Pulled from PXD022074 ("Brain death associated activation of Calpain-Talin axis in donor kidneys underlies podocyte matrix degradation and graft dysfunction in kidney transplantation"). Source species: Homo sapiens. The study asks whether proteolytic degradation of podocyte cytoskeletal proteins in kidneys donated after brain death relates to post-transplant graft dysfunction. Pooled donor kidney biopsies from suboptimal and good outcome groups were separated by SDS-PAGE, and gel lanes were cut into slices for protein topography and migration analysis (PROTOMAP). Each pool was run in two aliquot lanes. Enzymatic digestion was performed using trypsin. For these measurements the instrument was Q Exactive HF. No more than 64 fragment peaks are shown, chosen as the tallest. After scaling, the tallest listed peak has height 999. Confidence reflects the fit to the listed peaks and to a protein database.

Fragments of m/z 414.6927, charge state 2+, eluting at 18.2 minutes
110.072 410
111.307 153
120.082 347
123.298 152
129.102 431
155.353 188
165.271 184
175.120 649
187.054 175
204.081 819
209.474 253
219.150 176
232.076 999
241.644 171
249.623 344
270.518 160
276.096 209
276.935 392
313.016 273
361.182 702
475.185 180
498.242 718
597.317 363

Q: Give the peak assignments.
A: 175.120 y1, 361.182 y3, 498.242 y4, 249.623 y4 2+, 597.317 y5, 232.076 b2, 204.081 a2, 110.072 H immonium

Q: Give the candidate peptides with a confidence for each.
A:
* C(+57.02)AVHGER, probability 98%

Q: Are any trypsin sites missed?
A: Missed cleavages: none.